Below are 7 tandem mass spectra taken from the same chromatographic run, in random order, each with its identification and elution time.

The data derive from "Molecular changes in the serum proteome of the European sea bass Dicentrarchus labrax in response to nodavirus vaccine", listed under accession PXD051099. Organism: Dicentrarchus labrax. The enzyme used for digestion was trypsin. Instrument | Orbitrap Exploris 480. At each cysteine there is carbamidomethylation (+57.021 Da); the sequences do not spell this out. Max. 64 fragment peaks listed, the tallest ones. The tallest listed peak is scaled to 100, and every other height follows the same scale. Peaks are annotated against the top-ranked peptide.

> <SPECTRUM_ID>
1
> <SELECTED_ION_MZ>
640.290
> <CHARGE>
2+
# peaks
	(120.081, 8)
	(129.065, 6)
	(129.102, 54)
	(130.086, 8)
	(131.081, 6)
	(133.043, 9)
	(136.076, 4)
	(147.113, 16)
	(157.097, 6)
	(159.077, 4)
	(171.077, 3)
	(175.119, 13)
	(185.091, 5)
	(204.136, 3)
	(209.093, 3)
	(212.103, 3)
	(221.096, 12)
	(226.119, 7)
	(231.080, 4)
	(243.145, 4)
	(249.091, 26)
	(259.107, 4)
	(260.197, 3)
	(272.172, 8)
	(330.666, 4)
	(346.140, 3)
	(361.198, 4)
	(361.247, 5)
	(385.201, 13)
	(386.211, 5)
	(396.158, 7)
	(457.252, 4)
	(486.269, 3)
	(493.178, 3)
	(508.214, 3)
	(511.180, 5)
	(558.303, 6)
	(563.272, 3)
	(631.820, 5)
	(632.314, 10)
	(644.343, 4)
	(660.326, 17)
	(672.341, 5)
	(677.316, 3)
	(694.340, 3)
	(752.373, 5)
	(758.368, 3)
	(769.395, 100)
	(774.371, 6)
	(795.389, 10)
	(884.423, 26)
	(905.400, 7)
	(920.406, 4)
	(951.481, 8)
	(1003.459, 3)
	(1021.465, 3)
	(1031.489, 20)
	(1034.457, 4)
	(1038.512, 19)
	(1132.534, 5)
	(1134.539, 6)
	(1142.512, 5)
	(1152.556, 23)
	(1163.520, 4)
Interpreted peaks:
* 120.08 = immonium F
* 175.12 = y1
* 185.09 = b2-64
* 212.10 = internal-PN
* 221.10 = a2
* 231.08 = b2-18
* 249.09 = b2
* 272.17 = y2
* 385.20 = y7^2+
* 386.21 = y3
* 396.16 = b3
* 457.25 = y4
* 493.18 = b4-18
* 511.18 = b4
* 558.30 = y5
* 672.34 = y6
* 752.37 = y7-17
* 769.40 = y7
* 884.42 = y8
* 1031.49 = y9
* 1132.53 = y10
Sequences that fit:
1. M[+15.9949]TFDPNTANPR (confident)
RT (min): 28.5

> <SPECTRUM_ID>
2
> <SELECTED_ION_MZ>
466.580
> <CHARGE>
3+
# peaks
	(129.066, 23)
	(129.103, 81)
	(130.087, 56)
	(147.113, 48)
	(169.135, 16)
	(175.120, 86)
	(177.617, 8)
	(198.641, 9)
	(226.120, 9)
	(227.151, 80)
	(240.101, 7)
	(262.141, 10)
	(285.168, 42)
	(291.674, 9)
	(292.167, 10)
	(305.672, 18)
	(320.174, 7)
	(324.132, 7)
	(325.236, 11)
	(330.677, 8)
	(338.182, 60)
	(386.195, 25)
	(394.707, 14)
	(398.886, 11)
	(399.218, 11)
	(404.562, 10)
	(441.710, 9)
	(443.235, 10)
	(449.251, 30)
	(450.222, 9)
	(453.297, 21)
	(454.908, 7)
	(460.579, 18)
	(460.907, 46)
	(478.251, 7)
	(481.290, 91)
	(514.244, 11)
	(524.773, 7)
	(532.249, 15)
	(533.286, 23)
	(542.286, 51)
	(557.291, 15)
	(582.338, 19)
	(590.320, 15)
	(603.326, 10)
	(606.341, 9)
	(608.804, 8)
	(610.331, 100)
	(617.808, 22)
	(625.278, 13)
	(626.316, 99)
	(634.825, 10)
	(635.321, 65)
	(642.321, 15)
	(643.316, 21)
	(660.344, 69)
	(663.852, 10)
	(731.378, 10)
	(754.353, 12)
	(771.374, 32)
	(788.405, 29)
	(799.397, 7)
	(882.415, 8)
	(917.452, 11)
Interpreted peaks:
* 129.07 = b2
* 129.10 = y1-18
* 130.09 = y1-17
* 147.11 = y1
* 262.14 = y2
* 285.17 = b3
* 305.67 = b6^2+
* 330.68 = y6^2+
* 386.20 = y7-17^2+
* 394.71 = y7^2+
* 450.22 = y8-18^2+
* 453.30 = a5
* 460.58 = precursor-18^3+
* 460.91 = precursor-17^3+
* 481.29 = b5
* 524.77 = b10-17^2+
* 533.29 = b10^2+
* 557.29 = y10^2+
* 582.34 = a6
* 603.33 = y5
* 610.33 = b6
* 617.81 = b12-17^2+
* 626.32 = b12^2+
* 643.32 = y6-17
* 660.34 = y6
* 771.37 = y7-17
* 788.41 = y7
* 917.45 = y8
Sequences that fit:
1. GARPVEQGNRADK (confident)
RT (min): 12.8

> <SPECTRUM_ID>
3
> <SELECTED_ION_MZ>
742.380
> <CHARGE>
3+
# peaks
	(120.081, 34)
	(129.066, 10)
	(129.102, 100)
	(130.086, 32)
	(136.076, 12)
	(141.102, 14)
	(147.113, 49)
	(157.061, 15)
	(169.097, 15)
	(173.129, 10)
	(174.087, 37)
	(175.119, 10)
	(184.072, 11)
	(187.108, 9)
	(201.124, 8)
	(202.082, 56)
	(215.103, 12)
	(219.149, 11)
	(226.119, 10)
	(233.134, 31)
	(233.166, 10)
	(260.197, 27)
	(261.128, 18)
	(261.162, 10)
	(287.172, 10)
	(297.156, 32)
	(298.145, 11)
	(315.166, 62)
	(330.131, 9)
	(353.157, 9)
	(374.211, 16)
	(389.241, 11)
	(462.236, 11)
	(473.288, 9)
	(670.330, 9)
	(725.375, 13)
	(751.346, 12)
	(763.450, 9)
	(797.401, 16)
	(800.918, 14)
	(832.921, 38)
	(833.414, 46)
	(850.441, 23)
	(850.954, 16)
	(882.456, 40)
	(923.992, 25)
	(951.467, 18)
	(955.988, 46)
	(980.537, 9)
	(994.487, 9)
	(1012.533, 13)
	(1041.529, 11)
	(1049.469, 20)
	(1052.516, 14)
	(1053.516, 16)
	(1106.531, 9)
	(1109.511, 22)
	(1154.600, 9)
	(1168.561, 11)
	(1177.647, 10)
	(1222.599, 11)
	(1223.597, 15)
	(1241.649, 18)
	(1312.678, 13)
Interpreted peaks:
* 120.08 = immonium F
* 129.10 = y1-18
* 130.09 = y1-17
* 136.08 = immonium Y
* 147.11 = y1
* 173.13 = internal-SL-28
* 174.09 = a2
* 184.07 = b2-18
* 201.12 = internal-SL
* 202.08 = b2
* 233.17 = internal-LF-28
* 260.20 = y2
* 261.16 = internal-LF
* 287.17 = a3
* 297.16 = b3-18
* 315.17 = b3
* 353.16 = internal-ASGH
* 389.24 = y3
* 462.24 = b4
* 725.38 = y12^2+
* 797.40 = y14^2+
* 800.92 = y15-64^2+
* 832.92 = y15^2+
* 882.46 = y16^2+
* 923.99 = y17-64^2+
* 955.99 = y17^2+
* 980.54 = y18-64^2+
* 1012.53 = y18^2+
* 1041.53 = y8
* 1053.52 = b11-18
* 1177.65 = y10-64
* 1241.65 = y10
* 1312.68 = y11
Sequences that fit:
1. NSLFVASGHASLYDM[+15.9949]KVELK (confident)
RT (min): 53.1

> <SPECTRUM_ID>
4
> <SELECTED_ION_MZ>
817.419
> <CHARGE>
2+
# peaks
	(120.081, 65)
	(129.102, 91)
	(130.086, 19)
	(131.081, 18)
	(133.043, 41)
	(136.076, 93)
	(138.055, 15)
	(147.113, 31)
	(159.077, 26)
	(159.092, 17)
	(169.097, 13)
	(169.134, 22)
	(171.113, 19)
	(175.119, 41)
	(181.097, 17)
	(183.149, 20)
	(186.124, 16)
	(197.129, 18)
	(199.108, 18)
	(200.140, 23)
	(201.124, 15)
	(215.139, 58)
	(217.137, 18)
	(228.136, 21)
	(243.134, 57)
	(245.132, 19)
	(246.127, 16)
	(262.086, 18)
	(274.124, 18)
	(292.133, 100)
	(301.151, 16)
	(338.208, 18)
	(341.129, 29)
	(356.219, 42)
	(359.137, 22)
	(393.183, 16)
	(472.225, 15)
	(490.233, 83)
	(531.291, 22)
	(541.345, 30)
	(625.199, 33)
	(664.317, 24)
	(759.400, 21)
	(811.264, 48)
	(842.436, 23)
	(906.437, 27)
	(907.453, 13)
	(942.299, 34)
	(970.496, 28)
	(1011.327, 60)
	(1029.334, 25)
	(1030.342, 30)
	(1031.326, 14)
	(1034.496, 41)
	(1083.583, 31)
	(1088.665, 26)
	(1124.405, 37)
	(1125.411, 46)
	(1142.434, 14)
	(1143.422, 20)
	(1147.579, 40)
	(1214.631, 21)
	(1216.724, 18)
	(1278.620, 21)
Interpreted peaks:
* 175.12 = y1
* 215.14 = a2
* 243.13 = b2
* 338.21 = b3-18
* 356.22 = b3
* 531.29 = y4
* 759.40 = y6
* 842.44 = y7-64
* 906.44 = y7
* 970.50 = y8-64
* 1034.50 = y8
* 1083.58 = y9-64
* 1147.58 = y9
* 1278.62 = y10
Sequences that fit:
1. EILMLQM[+15.9949]EVENLR (confident)
RT (min): 80.1

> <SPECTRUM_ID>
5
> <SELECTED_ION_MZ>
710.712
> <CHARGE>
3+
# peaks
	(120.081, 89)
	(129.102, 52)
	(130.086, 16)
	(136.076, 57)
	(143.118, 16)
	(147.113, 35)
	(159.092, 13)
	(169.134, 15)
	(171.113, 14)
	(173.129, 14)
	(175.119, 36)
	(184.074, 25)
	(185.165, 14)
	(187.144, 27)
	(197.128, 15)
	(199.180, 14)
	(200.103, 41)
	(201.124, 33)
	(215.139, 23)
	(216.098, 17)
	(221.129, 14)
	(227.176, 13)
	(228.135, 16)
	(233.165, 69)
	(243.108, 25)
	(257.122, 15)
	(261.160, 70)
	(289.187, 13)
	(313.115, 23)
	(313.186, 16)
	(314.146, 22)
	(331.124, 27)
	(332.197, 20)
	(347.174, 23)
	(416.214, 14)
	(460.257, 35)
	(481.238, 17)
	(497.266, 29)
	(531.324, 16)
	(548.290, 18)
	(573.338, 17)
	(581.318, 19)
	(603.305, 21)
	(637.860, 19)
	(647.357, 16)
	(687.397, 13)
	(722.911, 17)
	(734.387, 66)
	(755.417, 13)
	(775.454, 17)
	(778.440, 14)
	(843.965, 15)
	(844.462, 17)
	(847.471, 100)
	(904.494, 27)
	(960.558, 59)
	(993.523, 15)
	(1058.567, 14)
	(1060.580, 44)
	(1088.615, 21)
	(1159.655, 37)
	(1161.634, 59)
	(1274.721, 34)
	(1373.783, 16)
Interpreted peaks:
* 175.12 = y1
* 216.10 = b3
* 313.12 = b4-18
* 314.15 = internal-NQA
* 331.12 = b4
* 531.32 = y4
* 581.32 = y10^2+
* 637.86 = y11^2+
* 687.40 = y12^2+
* 722.91 = y13^2+
* 775.45 = y6
* 778.44 = y14-17^2+
* 843.97 = y15^2+
* 844.46 = y15^2+ M+1
* 904.49 = y7
* 1060.58 = y9
* 1161.63 = y10
* 1274.72 = y11
* 1373.78 = y12
Sequences that fit:
1. GGTDINQAVLTGVEMLLKDR (confident)
Apparently also in the isolation window: IFAQIISVCVAAK [z=2] - y1 147.11, b2 261.16, y3 289.19, b3 332.20, b4 460.26, y5 548.29, b5 573.34, y6 647.36, y7 734.39, y8 847.47, y9 960.56, y10 1088.62, y11 1159.66
RT (min): 99.1

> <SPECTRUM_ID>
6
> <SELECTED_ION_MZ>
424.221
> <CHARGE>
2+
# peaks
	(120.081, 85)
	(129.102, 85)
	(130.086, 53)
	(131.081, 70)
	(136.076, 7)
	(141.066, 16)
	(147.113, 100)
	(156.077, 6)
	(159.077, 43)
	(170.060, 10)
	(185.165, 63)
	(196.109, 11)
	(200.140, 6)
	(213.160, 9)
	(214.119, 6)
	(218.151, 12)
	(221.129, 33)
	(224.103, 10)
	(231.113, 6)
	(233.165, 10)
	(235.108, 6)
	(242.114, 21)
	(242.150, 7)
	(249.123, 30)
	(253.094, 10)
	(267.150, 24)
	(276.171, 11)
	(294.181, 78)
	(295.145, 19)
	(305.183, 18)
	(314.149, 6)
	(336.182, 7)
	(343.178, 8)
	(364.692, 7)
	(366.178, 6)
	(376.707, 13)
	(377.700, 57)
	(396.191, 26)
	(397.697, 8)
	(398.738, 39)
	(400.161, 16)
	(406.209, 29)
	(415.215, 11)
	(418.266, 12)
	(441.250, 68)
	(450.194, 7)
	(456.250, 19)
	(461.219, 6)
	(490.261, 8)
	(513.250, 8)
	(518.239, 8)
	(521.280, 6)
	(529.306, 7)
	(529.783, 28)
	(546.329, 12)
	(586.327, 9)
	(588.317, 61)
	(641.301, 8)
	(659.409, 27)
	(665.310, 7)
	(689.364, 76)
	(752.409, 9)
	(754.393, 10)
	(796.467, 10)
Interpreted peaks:
* 120.08 = immonium F
* 129.10 = y1-18
* 130.09 = y1-17
* 131.08 = a2
* 141.07 = b2-18
* 147.11 = y1
* 159.08 = b2
* 221.13 = internal-TF-28
* 231.11 = internal-TF-18
* 242.11 = b3-18
* 249.12 = internal-TF
* 267.15 = internal-FF-28
* 276.17 = y2-18
* 294.18 = y2
* 295.15 = internal-FF
* 336.18 = y5-18^2+
* 396.19 = internal-TFF
* 415.22 = precursor-18^2+
* 441.25 = y3
* 588.32 = y4
* 689.36 = y5
Sequences that fit:
1. GTTFFFK (confident)
Apparently also in the isolation window: VLFDHLQLSAK [z=3] - b2 213.16, y2 218.15, y3 305.18, y4 418.27, y6 659.41, y7 796.47
RT (min): 56.8

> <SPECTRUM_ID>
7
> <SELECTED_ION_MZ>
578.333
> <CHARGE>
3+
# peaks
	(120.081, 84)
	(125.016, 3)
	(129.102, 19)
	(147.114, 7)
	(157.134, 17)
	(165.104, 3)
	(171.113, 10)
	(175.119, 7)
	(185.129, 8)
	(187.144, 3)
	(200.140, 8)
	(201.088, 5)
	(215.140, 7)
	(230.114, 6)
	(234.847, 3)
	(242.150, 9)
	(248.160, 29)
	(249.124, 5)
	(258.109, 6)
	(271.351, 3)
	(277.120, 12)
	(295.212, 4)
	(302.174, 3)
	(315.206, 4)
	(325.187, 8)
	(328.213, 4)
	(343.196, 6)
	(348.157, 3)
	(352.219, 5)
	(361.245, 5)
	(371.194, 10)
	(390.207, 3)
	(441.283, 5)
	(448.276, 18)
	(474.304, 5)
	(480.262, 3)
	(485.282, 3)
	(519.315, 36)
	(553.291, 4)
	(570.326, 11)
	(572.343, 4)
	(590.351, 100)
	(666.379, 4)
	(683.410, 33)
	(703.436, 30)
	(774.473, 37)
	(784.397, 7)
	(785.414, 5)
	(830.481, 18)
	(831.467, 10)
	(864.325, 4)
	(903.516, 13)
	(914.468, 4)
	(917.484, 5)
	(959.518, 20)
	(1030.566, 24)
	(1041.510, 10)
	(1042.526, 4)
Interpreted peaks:
* 120.08 = immonium F
* 129.10 = y1-18
* 147.11 = y1
* 157.13 = internal-AI-28
* 185.13 = internal-AI
* 187.14 = internal-IT-28
* 200.14 = b2
* 201.09 = internal-EA
* 215.14 = internal-IT
* 230.11 = internal-AAS
* 242.15 = internal-LQ
* 248.16 = y2
* 249.12 = internal-FE-28
* 258.11 = internal-QE
* 277.12 = internal-FE
* 295.21 = b3-18
* 302.17 = internal-SIT
* 343.20 = internal-IAAS
* 348.16 = internal-FEA
* 352.22 = y7^2+
* 361.25 = y3
* 371.19 = internal-LQE
* 441.28 = b4
* 448.28 = y4
* 480.26 = b8^2+
* 519.32 = y5
* 553.29 = b5-17
* 570.33 = b5
* 572.34 = y6-18
* 590.35 = y6
* 666.38 = b6-17
* 683.41 = b6
* 703.44 = y7
* 774.47 = y8
* 830.48 = b7
* 903.52 = y9
* 959.52 = b8
* 1030.57 = b9
Sequences that fit:
1. AKLQEIFEAIAASITK (confident)
RT (min): 99.1